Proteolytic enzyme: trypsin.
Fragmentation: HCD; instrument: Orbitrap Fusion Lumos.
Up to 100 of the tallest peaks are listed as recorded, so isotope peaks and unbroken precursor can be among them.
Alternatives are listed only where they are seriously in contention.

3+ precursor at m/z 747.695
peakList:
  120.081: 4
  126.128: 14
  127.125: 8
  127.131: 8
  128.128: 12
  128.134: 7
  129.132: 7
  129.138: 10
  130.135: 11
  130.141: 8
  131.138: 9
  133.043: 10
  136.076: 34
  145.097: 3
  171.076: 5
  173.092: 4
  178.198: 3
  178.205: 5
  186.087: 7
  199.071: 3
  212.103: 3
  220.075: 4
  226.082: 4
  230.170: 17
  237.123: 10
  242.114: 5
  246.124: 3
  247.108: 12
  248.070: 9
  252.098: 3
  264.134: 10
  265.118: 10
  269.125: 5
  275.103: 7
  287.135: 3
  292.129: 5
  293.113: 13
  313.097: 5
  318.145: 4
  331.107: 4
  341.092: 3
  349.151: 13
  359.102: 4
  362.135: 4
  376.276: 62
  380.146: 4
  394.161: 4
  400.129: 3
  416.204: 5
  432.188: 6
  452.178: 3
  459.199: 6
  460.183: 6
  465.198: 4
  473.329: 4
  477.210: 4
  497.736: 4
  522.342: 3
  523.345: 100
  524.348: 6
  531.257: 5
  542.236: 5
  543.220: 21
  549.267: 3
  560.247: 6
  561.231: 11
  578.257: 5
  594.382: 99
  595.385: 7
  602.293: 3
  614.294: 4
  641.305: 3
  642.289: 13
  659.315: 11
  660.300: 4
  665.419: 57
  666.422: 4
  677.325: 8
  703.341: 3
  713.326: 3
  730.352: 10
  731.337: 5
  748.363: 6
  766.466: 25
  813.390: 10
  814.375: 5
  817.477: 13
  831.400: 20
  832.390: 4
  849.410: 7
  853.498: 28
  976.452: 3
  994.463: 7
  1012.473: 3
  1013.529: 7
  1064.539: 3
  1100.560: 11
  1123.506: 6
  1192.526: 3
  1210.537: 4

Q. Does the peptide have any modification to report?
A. Yes. What should be reported: carbamidomethylation on C12 and a TMT 6/10/11-plex tag on K18.

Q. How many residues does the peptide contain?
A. Residues: 18.

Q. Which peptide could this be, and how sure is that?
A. QYGQTVATYESC(cam)STAAFK(tmt)
Probability correct: 0.99
Runners-up: -

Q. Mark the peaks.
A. 523.345: y2, 594.382: y3, 376.276: y1, 665.419: y4, 136.076: imm Y, 853.498: y6, 766.466: y5, 831.400: b8-H2O, 230.170: whole tag, 126.128: reporter, 349.151: b3, 293.113: internal YE, 247.108: internal TY-H2O, 128.128: reporter, 130.135: reporter, 1100.560: y8, 561.231: b5-NH3, 659.315: b6-H2O, 129.138: reporter, 133.043: imm C(cam), 730.352: b7-H2O, 237.123: internal TY-CO, 265.118: internal TY, 264.134: a2, 131.138: reporter, 248.070: internal SC(cam), 130.141: reporter, 127.131: reporter, 127.125: reporter, 677.325: b6, 849.410: b8, 595.385: y3 isotope, 129.132: reporter, 1013.529: y7, 275.103: b2-NH3, 128.134: reporter, 994.463: b9-H2O, 186.087: internal GQ, 1123.506: b10-H2O, 524.348: y2 isotope, 560.247: b5-H2O, 460.183: b4-NH3, 459.199: b4-H2O, 269.125: internal GQT-H2O, 731.337: b7-NH3, 292.129: b2, 578.257: b5, 173.092: internal AT, 660.300: b6-NH3, 832.390: b8-NH3, 394.161: internal TYE, 666.422: y4 isotope, 120.081: imm F, 465.198: internal ATYE, 477.210: b4, 362.135: internal YES-H2O, 380.146: internal YES, 220.075: internal SC(cam)-CO, 1210.537: b11-H2O, 145.097: internal AT-CO, 1012.473: b9, 287.135: internal GQT

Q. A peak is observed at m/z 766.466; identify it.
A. m/z 766.466: y5, the last 5 residues (TAAFK), charge 1+.

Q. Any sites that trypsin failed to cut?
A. No missed cleavages.

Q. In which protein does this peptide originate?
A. Carnitine O-palmitoyltransferase 2, mitochondrial (Cpt2, P52825), residues 478 to 495.

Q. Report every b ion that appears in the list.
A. b2, b3, b4, b5, b6, b8 and b9.